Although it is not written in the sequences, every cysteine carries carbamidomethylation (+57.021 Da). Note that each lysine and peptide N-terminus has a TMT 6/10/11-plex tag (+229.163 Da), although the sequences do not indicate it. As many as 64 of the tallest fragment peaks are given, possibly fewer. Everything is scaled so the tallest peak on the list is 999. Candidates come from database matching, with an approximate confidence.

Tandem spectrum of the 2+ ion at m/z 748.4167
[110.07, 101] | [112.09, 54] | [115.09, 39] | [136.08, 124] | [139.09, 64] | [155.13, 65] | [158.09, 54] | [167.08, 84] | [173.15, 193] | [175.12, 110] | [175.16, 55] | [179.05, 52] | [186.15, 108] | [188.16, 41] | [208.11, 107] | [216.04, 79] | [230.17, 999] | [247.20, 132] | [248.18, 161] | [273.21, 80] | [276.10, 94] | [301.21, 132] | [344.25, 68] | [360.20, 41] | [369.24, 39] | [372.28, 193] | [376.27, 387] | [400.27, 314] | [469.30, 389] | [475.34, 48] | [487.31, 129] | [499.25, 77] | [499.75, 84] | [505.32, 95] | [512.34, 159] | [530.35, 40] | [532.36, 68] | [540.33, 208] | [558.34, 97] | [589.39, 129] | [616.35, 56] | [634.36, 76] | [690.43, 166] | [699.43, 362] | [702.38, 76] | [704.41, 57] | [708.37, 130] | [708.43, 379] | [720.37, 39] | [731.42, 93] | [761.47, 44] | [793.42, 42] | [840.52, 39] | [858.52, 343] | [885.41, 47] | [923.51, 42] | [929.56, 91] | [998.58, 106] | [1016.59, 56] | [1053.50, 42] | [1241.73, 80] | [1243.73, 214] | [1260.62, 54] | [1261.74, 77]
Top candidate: AS[+79.9663]VVVPEEK
Confidence: 0.70
Runners-up: AVS[+79.9663]VVPEEK [0.20]
These differ by one swap of neighbours.
Interpreted peaks, taking the likeliest candidate: 230.17 whole tag, 469.30 b3-98, 376.27 y1, 699.43 p-98^2, 301.21 b1, 487.31 y2-18, 505.32 y2, 731.42 y4, 273.21 a1, 634.36 y3, 616.35 y3-18

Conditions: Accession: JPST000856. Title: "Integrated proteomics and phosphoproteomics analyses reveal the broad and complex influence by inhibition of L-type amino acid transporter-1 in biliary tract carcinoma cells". The biological material was derived from Homo sapiens. Digestion enzyme: trypsin. Analysis was carried out on Q Exactive.